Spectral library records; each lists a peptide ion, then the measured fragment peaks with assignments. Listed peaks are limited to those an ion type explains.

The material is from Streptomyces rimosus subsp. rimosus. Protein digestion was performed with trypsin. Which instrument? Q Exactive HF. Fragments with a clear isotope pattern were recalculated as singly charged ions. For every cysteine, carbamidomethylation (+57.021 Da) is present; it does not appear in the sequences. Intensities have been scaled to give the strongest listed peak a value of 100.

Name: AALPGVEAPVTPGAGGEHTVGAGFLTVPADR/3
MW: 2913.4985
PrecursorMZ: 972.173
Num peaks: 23
254.15 14 int PGV
298.18 5 int PVT
383.19 16 int PGVE
454.23 23 int PGVEA
458.24 24 y4
509.31 3 b6
658.35 6 y6
918.50 5 y8
945.97 4 y20-H2O++
975.53 9 y9
1046.56 4 y10
1202.66 6 y12
1303.70 10 y13
1440.77 8 y14
1683.86 5 y17
1908.96 85 y20
1992.01 6 y21-H2O
2010.00 23 y21
2188.12 10 y23-H2O
2206.14 100 y23
2277.17 22 y24
2388.21 4 y25-H2O
2659.36 19 y28
Probability: 99%

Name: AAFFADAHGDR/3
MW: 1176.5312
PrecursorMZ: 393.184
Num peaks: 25
110.07 9 immonium H
112.09 1 immonium R-NH3
115.09 28 a2
120.08 100 immonium F
143.08 12 b2
159.08 1 int AD-CO
175.12 12 y1
181.11 1 int AH-CO
187.07 2 int AD
191.12 15 int AF-CO
209.10 6 int AH
219.11 5 int AF
242.62 8 y4++
267.15 17 int FF-CO
290.15 1 b3
295.14 5 int FF
334.14 4 int FAD
347.17 11 y3
362.16 1 y7-H2O++
484.23 9 y4
555.27 24 y5
670.29 22 y6
741.33 34 y7
888.40 17 b9
1035.47 1 y9
Probability: 99%

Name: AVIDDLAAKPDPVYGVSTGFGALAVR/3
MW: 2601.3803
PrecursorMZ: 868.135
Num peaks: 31
197.13 5 int PV
221.09 6 int YG
274.19 5 y2
284.20 7 b3
300.15 6 int DLA
344.15 16 int IDD
345.23 8 y3
409.21 8 int PDPV
415.18 13 int DDLA
458.31 6 y4
514.25 12 b5
529.35 6 y5
572.27 5 int PDPVY
586.37 27 y6
627.34 6 b6
629.29 5 int PDPVYG
698.37 10 b7
733.44 25 y7
769.41 14 b8
790.46 61 y8
891.51 41 y9
978.54 100 y10
1077.61 13 y11
1109.59 17 b11
1134.63 52 y12
1206.64 5 b12
1297.69 33 y13
1305.71 20 b13
1493.81 17 y15
1705.90 23 y17
1834.00 7 y18
Probability: 99%

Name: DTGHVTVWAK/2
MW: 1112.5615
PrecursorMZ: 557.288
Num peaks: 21
84.08 44 immonium K-NH3
110.07 86 immonium H
129.10 59 y1-H2O
130.09 35 y1-NH3
147.11 59 y1
159.09 19 immonium W
189.09 80 a2
199.07 100 b2-H2O
217.08 46 b2
218.15 22 y2
383.17 10 a4
404.23 18 y3
411.16 16 b4
449.25 17 y8++
510.23 14 b5
604.35 16 y5
611.28 9 b6
692.34 16 b7-H2O
703.42 23 y6
710.34 10 b7
840.47 17 y7
Probability: 99%

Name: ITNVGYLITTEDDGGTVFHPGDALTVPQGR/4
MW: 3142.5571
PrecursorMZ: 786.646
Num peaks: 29
311.17 6 b3-H2O
329.18 7 b3
334.18 8 int GYL
440.23 7 y4-NH3
457.25 52 y4
556.32 8 y5
631.31 11 b6-NH3
648.34 10 b6
744.40 16 b7-NH3
761.42 17 b7
841.49 16 y8
857.48 6 b8-NH3
912.45 19 y18++
1110.59 100 y11
1229.64 7 y12-H2O
1247.65 18 y12
1394.73 6 y13
1493.79 6 y14
1594.83 6 y15
1651.86 11 y16
1690.86 6 y17-H2O
1708.88 33 y17
1920.92 10 y19-H2O
1938.94 35 y19
2049.98 11 y20-H2O
2067.98 20 y20
2169.03 18 y21
2252.06 8 y22-H2O
2270.08 19 y22
Probability: 99%